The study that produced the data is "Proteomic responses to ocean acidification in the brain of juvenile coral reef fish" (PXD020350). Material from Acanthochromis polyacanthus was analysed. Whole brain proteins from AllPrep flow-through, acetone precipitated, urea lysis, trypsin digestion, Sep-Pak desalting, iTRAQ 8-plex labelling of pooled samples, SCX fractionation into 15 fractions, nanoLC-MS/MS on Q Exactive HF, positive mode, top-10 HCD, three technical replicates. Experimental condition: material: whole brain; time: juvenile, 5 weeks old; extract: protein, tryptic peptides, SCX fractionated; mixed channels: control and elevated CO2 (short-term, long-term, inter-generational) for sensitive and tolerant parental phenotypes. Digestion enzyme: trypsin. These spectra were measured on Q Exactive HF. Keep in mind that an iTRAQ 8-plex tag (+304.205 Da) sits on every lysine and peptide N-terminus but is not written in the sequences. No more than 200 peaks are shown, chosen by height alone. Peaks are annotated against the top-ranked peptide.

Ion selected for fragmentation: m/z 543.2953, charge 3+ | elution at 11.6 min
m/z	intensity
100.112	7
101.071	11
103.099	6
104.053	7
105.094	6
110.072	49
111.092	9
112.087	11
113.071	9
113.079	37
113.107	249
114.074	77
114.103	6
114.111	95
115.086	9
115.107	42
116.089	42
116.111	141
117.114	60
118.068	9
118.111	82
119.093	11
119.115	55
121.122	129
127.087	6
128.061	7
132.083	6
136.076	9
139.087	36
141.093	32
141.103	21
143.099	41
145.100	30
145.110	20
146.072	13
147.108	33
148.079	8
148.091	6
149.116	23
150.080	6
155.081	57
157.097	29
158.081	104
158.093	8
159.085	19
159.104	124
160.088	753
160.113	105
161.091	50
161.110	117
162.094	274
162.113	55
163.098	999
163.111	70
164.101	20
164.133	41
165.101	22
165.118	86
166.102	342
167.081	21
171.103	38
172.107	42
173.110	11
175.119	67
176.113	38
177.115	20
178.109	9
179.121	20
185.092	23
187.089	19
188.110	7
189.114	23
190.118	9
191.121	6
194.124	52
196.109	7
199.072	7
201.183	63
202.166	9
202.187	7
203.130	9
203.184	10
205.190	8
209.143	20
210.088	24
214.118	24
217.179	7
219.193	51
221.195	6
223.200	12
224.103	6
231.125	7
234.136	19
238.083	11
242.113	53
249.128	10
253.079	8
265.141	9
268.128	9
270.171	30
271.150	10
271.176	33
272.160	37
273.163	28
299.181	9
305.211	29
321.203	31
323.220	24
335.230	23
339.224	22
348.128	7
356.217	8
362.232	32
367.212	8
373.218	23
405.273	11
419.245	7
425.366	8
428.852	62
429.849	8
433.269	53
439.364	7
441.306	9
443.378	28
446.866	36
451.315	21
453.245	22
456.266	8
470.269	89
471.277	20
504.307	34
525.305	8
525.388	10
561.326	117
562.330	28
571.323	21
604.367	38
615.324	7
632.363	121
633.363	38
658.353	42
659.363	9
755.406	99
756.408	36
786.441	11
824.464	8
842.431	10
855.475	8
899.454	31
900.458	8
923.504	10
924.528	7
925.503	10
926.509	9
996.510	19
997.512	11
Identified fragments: 112.087 imm R-NH3 | 113.107 reporter | 114.103 reporter | 114.111 reporter | 115.107 reporter | 116.111 reporter | 117.114 reporter | 118.111 reporter | 119.115 reporter | 121.122 reporter | 158.093 y1-NH3 | 175.119 y1 | 178.109 y3-H2O++ | 305.211 cleaved tag | 362.232 b1 | 373.218 y3 | 405.273 a2 | 433.269 b2 | 453.245 y4-NH3 | 470.269 y4 | 471.277 y4 iso1 | 504.307 b3 | 561.326 b4 | 562.330 b4 iso1 | 571.323 y5 | 604.367 a5 | 632.363 b5 | 633.363 b5 iso1 | 658.353 y6 | 755.406 y7 | 756.408 y7 iso1 | 786.441 b7 | 842.431 y8 | 855.475 b8-H2O | 899.454 y9 | 900.458 y9 iso1 | 996.510 y10 | 997.512 y10 iso1
Candidates, best first:
  GAAGAPGSPSTPPTR (99%)
Calculated mass: 1626.8632 Da
Matched intensity: 27%
Backbone bonds with an ion: 13 of 14
From protein: Protein phosphatase, Mg2+/Mn2+ dependent, 1H (A0A3Q1GM57)
Position in protein: 214-228
Protein's organism: Acanthochromis polyacanthus
Precursor neutral mass: 1626.864 Da